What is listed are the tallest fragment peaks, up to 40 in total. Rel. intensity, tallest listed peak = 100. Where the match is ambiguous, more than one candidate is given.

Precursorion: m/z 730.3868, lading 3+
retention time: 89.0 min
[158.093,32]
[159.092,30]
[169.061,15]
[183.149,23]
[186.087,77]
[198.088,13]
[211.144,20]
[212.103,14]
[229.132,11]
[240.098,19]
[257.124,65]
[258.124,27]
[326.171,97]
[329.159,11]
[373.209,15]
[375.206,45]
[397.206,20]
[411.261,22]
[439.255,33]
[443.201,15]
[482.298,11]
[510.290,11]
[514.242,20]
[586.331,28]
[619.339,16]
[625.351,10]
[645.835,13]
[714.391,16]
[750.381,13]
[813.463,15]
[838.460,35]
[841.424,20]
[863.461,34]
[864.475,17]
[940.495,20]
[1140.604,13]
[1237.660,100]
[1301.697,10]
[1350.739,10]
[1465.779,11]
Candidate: NAAWAPLDLPSIVSEHLPMK
Probability: 0.99
Modifications: none; Molecular formula: C100H157N25O28S; Theoretical neutral mass: 2188.1351 Da; Precursor mass error: +1.6 ppm; Matched intensity: 80%; Bond coverage: 12 of 19; Source protein: Germinal-center associated nuclear protein (Mcm3ap, Q9WUU9); Protein's organism: Mus musculus; Observed mass: 2188.139 Da
Assigned peaks: 375.206: y3, 625.351: y5, 841.424: y7, 940.495: y8, 1140.604: y10, 1237.660: y11, 619.339: y11 2+, 1350.739: y12, 1465.779: y13, 838.460: y15 2+, 186.087: b2, 257.124: b3, 443.201: b4, 514.242: b5, 169.061: b2-NH3, 240.098: b3-NH3, 158.093: a2, 229.132: a3, 183.149: int(PL-CO), 211.144: int(PL), 258.124: int(AW), 326.171: int(PLD), 329.159: int(AAW), 397.206: int(APLD), 411.261: int(LPSI), 439.255: int(PLDL), 159.092: imm(W)

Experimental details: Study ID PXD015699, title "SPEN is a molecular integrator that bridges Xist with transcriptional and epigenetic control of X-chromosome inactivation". Organism: Mus musculus. Conditions of this sample: material: nuclear extract; extract: GFP-trap immunoprecipitate. The peptides come from proteins digested with trypsin. Spectra were recorded on Q Exactive HF-X using HCD fragmentation.